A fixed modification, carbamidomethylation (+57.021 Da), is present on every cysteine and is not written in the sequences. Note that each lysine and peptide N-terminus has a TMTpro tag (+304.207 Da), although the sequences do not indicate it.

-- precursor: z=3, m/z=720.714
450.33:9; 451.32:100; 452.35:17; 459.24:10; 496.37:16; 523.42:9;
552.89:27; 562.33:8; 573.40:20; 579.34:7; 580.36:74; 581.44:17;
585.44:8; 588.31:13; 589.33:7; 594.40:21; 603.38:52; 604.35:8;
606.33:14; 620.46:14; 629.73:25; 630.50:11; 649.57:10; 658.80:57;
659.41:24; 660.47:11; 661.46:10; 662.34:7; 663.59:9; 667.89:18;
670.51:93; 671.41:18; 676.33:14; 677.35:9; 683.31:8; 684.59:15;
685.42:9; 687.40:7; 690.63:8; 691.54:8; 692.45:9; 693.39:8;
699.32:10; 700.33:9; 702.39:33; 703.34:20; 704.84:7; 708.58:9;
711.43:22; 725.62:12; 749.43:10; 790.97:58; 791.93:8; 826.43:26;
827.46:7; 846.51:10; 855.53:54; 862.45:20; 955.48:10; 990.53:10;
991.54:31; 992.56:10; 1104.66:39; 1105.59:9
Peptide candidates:
- TDDLLELTEDMEK (prob. 0.99)
Calculated mass: 2159.1165 Da
Explained intensity: 56%
Protein match: Sentrin-specific protease 2 (SENP2, Q9HC62)
Location: 362-374
Residues whose order the peaks leave open: T1-L4
Assignments:
- 451.32: y1
- 580.36: y2
- 711.43: y3
- 826.43: y4
- 955.48: y5
- 585.44: y7++
- 749.43: b4
- 862.45: b5
- 991.54: b6
- 496.37: b6++
- 1104.66: b7
- 552.89: b7++
- 603.38: b8++
- 667.89: b9++
- 725.62: b10++
- 790.97: b11++
- 855.53: b12++
- 562.33: y2-H2O
- 658.80: b9-H2O++
- 846.51: b12-H2O++
- 452.35: y1 isotope
- 581.44: y2 isotope
- 827.46: y4 isotope
- 992.56: b6 isotope
- 1105.59: b7 isotope

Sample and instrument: Sample source (organism): Homo sapiens. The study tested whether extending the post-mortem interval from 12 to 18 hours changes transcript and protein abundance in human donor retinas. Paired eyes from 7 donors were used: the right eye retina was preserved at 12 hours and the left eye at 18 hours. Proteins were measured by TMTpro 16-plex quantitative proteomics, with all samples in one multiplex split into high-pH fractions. Sample details: material: retina (macular punch inferior to fovea); mixed in multiplex: post-mortem interval 12 h and 18 h, 7 donors; fraction: high pH fraction 20% acetonitrile. Digestion was done with trypsin. Data were collected with CID fragmentation on Orbitrap Eclipse. Fragment masses are of low resolution, good to about 0.5 m/z.